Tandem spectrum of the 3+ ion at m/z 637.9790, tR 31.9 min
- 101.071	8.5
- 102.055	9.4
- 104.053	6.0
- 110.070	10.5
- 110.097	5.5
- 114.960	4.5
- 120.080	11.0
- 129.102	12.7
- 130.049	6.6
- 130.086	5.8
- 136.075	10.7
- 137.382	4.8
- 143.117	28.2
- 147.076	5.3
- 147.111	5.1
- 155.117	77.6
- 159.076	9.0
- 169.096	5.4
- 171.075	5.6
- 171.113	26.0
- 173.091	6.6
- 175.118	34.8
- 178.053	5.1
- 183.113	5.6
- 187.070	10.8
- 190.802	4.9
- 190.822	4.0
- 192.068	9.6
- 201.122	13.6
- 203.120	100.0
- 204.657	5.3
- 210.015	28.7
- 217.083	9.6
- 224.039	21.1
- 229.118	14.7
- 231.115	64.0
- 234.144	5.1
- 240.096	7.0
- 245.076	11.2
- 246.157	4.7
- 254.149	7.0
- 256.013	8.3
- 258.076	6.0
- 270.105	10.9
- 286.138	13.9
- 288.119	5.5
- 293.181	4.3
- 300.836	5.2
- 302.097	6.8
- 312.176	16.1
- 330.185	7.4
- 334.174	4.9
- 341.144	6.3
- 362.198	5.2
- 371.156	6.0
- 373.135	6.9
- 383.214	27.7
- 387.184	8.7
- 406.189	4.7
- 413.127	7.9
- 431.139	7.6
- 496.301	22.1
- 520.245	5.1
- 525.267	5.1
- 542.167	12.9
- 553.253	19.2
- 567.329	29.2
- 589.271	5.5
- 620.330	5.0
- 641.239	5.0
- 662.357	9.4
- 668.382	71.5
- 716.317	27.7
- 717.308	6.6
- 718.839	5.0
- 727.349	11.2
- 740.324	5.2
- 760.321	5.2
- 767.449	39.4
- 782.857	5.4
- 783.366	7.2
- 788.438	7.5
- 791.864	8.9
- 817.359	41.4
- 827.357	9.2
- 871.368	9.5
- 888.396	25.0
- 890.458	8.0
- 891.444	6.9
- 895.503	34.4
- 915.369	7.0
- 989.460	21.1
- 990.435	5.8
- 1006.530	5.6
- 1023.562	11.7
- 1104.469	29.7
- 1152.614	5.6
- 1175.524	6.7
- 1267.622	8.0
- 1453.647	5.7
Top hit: VMVEGEDEQQVTALAHR
Probability correct: 99%
Elemental formula: C79H130N24O29S
Monoisotopic mass: 1910.9156 Da
Precursor mass error: -0.2 ppm
Backbone bonds with an ion: 14 of 16
Observed mass: 1910.915 Da
Order not fixed by the main ion series: V1-M2, G5-E6
What each peak is: {"101.071": "imm Q", "102.055": "imm E", "104.053": "imm M", "110.070": "imm H", "175.118": "y1", "203.120": "a2", "231.115": "b2", "286.138": "int(VEG)", "302.097": "int(GED)", "312.176": "y2", "330.185": "b3", "373.135": "int(DEQ)", "383.214": "y3", "431.139": "int(EGED)", "496.301": "y4", "567.329": "y5", "668.382": "y6", "718.839": "y13-17^2", "727.349": "y13^2", "760.321": "b7", "767.449": "y7", "782.857": "y14-18^2", "783.366": "y14-17^2", "791.864": "y14^2", "895.503": "y8", "1006.530": "y9-17", "1023.562": "y9", "1152.614": "y10", "1267.622": "y11"}

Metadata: Protease for the digest: trypsin. Instrument = Q Exactive HF.